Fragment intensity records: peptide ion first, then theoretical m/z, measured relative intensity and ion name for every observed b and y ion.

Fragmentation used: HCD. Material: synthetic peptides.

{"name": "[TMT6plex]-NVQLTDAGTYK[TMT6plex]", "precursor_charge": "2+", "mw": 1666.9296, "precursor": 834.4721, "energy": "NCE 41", "ms2": [[344.213,100,"b1"],[376.276,31,"y1"],[443.282,44,"b2"],[539.339,17,"y2"],[571.340,54,"b3"],[613.335,1,"y9++"],[640.387,7,"y3"],[684.424,12,"b4"],[697.408,11,"y4"],[768.445,18,"y5"],[785.472,4,"b5"],[883.472,9,"y6"],[900.499,16,"b6"],[971.536,3,"b7"],[984.520,6,"y7"],[1028.557,3,"b8"],[1097.604,2,"y8"],[1129.605,1,"b9"]]}

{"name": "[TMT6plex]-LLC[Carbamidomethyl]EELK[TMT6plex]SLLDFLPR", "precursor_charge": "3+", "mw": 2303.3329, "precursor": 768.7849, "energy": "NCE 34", "ms2": [[175.119,15,"y1"],[272.172,19,"y2"],[343.254,34,"b1"],[385.256,4,"y3"],[456.338,16,"b2"],[532.324,100,"y4"],[616.369,4,"b3"],[647.351,5,"y5"],[659.408,6,"y9++"],[672.902,19,"b7++"],[715.950,15,"y10++"],[745.412,7,"b4"],[760.435,5,"y6"],[772.960,11,"b9++"],[780.472,8,"y11++"],[829.502,5,"b10++"],[844.993,3,"y12++"],[873.519,2,"y7"],[874.454,7,"b5"],[887.015,69,"b11++"],[925.008,7,"y13++"],[960.551,17,"y8"],[981.550,10,"y14++"],[987.538,3,"b6"],[1017.091,6,"b13++"],[1065.618,3,"b14++"]]}

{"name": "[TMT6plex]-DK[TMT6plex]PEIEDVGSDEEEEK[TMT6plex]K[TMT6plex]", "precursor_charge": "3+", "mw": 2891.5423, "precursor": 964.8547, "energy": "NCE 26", "ms2": [[345.197,21,"b1"],[367.270,32,"y2++"],[376.276,36,"y1"],[431.792,21,"y3++"],[464.779,6,"b4++"],[496.313,21,"y4++"],[560.834,28,"y5++"],[585.842,4,"b6++"],[625.356,94,"y6++"],[643.356,38,"b7++"],[682.869,6,"y7++"],[692.890,19,"b8++"],[702.455,19,"b2"],[721.401,4,"b9++"],[726.385,6,"y8++"],[733.534,6,"y2"],[754.896,15,"y9++"],[804.430,100,"y10++"],[822.430,11,"b11++"],[861.944,19,"y11++"],[886.951,8,"b12++"],[926.465,4,"y12++"],[928.550,6,"b4"],[951.473,11,"b13++"],[983.007,13,"y13++"],[1015.994,6,"b14++"],[1096.055,15,"y15++"],[1274.683,6,"y16++"],[1285.704,23,"b7"],[1643.853,8,"b11"]]}

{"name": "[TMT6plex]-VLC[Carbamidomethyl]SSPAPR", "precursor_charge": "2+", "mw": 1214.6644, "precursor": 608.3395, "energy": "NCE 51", "ms2": [[175.119,71,"y1"],[272.172,31,"y2"],[329.239,100,"b1"],[343.209,5,"y3"],[440.262,27,"y4"],[442.323,51,"b2"],[527.294,8,"y5"],[602.353,38,"b3"],[614.326,5,"y6"],[689.385,28,"b4"],[774.356,6,"y7"],[776.417,12,"b5"],[887.440,5,"y8"]]}

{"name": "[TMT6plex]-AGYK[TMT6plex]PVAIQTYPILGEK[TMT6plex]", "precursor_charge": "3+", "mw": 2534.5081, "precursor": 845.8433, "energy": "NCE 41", "ms2": [[301.207,15,"b1"],[358.229,11,"b2"],[376.276,46,"y1"],[439.779,37,"b4++"],[488.305,8,"b5++"],[505.318,14,"y2"],[521.292,18,"b3"],[537.839,68,"b6++"],[562.340,62,"y3"],[573.358,100,"b7++"],[629.900,38,"b8++"],[675.424,49,"y4"],[693.929,38,"b9++"],[744.453,10,"b10++"],[788.508,11,"y5"],[825.985,1,"b11++"],[878.550,19,"b4"],[885.561,37,"y6"],[975.603,2,"b5"],[987.595,2,"b14++"],[1048.624,4,"y7"],[1074.671,8,"b6"],[1145.708,10,"b7"],[1149.672,2,"y8"],[1258.792,4,"b8"],[1386.851,2,"b9"]]}

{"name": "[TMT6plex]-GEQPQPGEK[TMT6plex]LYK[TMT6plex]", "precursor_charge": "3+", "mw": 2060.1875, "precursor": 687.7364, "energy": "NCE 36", "ms2": [[287.192,8,"b1"],[376.276,24,"y1"],[416.234,41,"b2"],[505.344,23,"y4++"],[539.339,23,"y2"],[544.293,86,"b3"],[569.865,7,"y5++"],[598.376,4,"y6++"],[641.346,8,"b4"],[646.903,100,"y7++"],[652.423,20,"y3"],[705.393,25,"b9++"],[710.932,6,"y8++"],[759.458,62,"y9++"],[761.935,15,"b10++"],[769.404,48,"b5"],[823.488,5,"y10++"],[843.467,12,"b11++"],[888.009,4,"y11++"],[923.478,4,"b7"],[1009.681,7,"y4"],[1052.521,14,"b8"],[1195.745,8,"y6"],[1292.798,42,"y7"],[1517.909,6,"y9"]]}

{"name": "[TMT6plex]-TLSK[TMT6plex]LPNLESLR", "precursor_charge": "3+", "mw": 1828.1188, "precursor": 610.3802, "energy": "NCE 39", "ms2": [[175.119,100,"y1"],[288.203,11,"y2"],[331.218,29,"b1"],[375.235,44,"y3"],[444.302,18,"b2"],[444.800,53,"b4++"],[501.342,84,"b5++"],[504.278,6,"y4"],[531.334,10,"b3"],[606.889,66,"b7++"],[617.362,8,"y5"],[663.431,27,"b8++"],[693.419,24,"y10++"],[727.953,47,"b9++"],[749.961,21,"y11++"],[771.469,35,"b10++"],[828.011,24,"b11++"],[828.457,66,"y7"],[941.541,11,"y8"]]}

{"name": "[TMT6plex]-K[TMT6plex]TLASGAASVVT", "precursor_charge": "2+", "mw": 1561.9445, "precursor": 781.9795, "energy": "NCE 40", "ms2": [[120.066,2,"y1"],[219.134,6,"y2"],[508.829,56,"b6++"],[544.347,100,"b7++"],[579.866,79,"b8++"],[587.428,7,"b1"],[623.382,45,"b9++"],[672.916,2,"b10++"],[688.476,4,"b2"],[801.560,4,"b3"],[872.597,5,"b4"],[959.629,2,"b5"],[1016.650,4,"b6"],[1087.688,5,"b7"],[1158.725,4,"b8"],[1245.757,4,"b9"]]}

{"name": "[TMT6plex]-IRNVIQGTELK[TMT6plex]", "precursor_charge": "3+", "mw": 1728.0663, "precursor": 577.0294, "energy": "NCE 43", "ms2": [[250.181,30,"b2++"],[307.203,64,"b3++"],[356.737,38,"b4++"],[376.276,100,"y1"],[413.279,21,"b5++"],[477.308,36,"b6++"],[489.360,72,"y2"],[499.355,6,"b2"],[505.819,18,"b7++"],[556.343,19,"b8++"],[613.398,11,"b3"],[618.402,31,"y3"],[620.864,30,"b9++"],[677.406,5,"b10++"],[693.917,2,"y10++"],[712.467,15,"b4"],[719.450,15,"y4"],[776.472,40,"y5"],[825.551,14,"b5"],[904.530,13,"y6"],[953.609,6,"b6"],[1010.631,4,"b7"],[1017.614,5,"y7"],[1111.678,2,"b8"],[1240.721,9,"b9"],[1353.805,2,"b10"]]}

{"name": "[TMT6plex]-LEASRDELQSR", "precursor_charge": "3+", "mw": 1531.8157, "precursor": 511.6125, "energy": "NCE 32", "ms2": [[175.119,47,"y1"],[195.608,1,"y3++"],[252.150,2,"y4++"],[262.151,20,"y2"],[343.254,17,"b1"],[374.185,3,"y6++"],[390.210,36,"y3"],[393.737,35,"b5++"],[451.251,56,"b6++"],[452.236,6,"y7++"],[472.297,65,"b2"],[495.752,6,"y8++"],[503.294,70,"y4"],[515.772,80,"b7++"],[531.270,100,"y9++"],[543.334,39,"b3"],[572.314,53,"b8++"],[595.792,24,"y10++"],[630.366,23,"b4"],[632.336,47,"y5"],[636.343,75,"b9++"],[679.859,54,"b10++"],[747.363,48,"y6"]]}

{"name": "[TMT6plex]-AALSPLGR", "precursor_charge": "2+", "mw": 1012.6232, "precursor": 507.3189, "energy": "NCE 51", "ms2": [[175.119,62,"y1"],[232.140,16,"y2"],[301.207,59,"b1"],[372.244,100,"b2"],[442.277,19,"y4"],[485.328,73,"b3"],[529.309,7,"y5"],[572.361,55,"b4"],[642.393,3,"y6"],[713.430,4,"y7"]]}

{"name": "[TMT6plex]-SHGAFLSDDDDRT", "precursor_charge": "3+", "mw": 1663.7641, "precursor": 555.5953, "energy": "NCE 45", "ms2": [[227.634,87,"b2++"],[256.145,100,"b3++"],[276.167,21,"y2"],[291.664,34,"b4++"],[317.202,12,"b1"],[365.198,2,"b5++"],[391.194,25,"y3"],[454.261,9,"b2"],[506.221,9,"y4"],[511.283,31,"b3"],[582.320,34,"b4"],[621.247,9,"y5"],[729.388,4,"b5"],[736.274,4,"y6"],[823.306,11,"y7"],[936.391,3,"y8"]]}

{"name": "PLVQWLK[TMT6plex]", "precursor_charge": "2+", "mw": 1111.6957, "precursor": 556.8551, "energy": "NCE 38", "ms2": [[211.144,100,"b2"],[310.213,25,"b3"],[376.276,81,"y1"],[438.271,13,"b4"],[489.360,81,"y2"],[675.439,72,"y3"],[803.498,37,"y4"],[902.566,23,"y5"],[1015.650,5,"y6"]]}

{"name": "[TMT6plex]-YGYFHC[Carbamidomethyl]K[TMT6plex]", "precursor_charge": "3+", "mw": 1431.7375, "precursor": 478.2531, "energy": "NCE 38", "ms2": [[268.657,1,"y2++"],[337.186,25,"y3++"],[376.276,39,"y1"],[393.234,8,"b1"],[410.720,2,"y4++"],[449.226,4,"b5++"],[450.255,33,"b2"],[520.763,3,"y6++"],[529.242,2,"b6++"],[536.306,100,"y2"],[613.318,72,"b3"],[673.365,16,"y3"],[760.387,43,"b4"],[820.434,2,"y4"],[897.446,2,"b5"]]}